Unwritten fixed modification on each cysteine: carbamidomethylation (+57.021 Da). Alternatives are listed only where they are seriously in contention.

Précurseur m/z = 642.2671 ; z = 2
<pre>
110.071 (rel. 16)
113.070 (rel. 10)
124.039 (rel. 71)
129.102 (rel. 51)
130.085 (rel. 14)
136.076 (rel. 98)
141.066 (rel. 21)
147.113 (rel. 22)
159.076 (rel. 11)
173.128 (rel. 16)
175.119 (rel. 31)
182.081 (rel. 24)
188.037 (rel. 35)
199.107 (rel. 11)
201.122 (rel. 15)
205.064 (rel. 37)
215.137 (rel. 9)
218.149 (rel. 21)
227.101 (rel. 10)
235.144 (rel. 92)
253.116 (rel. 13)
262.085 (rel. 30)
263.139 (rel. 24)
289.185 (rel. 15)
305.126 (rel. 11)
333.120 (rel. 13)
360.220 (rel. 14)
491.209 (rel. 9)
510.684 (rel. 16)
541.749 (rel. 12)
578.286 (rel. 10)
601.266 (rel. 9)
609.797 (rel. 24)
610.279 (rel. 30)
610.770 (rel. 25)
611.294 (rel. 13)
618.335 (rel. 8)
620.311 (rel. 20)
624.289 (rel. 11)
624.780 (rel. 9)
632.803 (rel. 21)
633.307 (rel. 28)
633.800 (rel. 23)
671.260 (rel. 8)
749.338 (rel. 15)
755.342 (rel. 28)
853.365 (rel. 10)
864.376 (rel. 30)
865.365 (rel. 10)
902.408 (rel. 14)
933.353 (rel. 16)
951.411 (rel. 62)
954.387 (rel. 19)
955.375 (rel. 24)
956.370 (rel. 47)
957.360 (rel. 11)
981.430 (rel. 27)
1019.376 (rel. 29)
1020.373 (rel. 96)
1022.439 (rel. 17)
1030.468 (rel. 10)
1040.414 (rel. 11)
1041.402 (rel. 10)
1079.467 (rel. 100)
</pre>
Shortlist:
#1 GM(+15.99)GASDEEMAAAK, 99%
Theoretical neutral mass: 1282.5170 Da
Precursor mass error: +2.1 ppm
Backbone bonds with an ion: 10 of 12
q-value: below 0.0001
Measured neutral mass: 1282.520 Da
Order not shown by the fragments: G1-M2, E8-M9
Annotation: 129.102 [y1-H2O], 130.085 [y1-NH3], 141.066 [b2-CH4SO], 147.113 [y1], 201.122 [y2-NH3], 205.064 [b2], 218.149 [y2], 262.085 [b3], 289.185 [y3], 305.126 [a4], 333.120 [b4], 360.220 [y4], 620.311 [y6], 749.338 [y7], 864.376 [y8], 951.411 [y9], 1022.439 [y10], 1079.467 [y11]

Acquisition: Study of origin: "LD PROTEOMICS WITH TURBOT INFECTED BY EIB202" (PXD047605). The sample was sourced from Scophthalmus maximus. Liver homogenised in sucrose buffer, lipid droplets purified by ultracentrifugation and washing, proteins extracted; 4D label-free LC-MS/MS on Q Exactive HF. Experimental condition: material: liver lipid droplets; time: 48 hours post-injection; treatment: PBS injection (control). The protease here was trypsin. Fragmentation by HCD; spectra measured on Q Exactive HF.